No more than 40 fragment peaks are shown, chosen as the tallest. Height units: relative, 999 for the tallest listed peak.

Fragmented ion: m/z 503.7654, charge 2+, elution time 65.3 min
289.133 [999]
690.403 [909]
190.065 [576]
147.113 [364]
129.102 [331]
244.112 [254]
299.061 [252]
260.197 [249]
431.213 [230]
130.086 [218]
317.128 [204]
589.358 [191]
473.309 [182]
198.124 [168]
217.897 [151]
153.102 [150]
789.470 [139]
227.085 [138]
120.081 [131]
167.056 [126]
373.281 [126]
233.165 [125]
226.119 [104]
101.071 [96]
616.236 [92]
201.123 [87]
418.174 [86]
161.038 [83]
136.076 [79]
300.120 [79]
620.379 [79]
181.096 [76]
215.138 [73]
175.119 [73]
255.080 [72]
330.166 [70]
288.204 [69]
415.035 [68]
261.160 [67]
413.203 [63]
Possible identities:
- (cam)-C(cam)VTSELLK 0.75
- something else 0.25
Ions assigned: 289.133 [a2]; 690.403 [y6]; 190.065 [a1]; 147.113 [y1]; 129.102 [y1-18]; 260.197 [y2]; 431.213 [int TSEL]; 130.086 [y1-17]; 317.128 [b2]; 589.358 [y5]; 789.470 [y7]; 373.281 [y3]; 616.236 [b5-18]; 201.123 [int VT]; 418.174 [b3]; 330.166 [int SEL]

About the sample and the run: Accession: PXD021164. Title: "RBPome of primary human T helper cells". The sample was prepared from Homo sapiens. The sample: material: CD4+ T helper cells (TH0 culture); treatment: UV crosslinking; extract: oligo-dT RNA interactome capture eluate, RNase treated. Proteins were proteolysed with trypsin. Acquisition details: instrument Q Exactive HF, fragmentation HCD.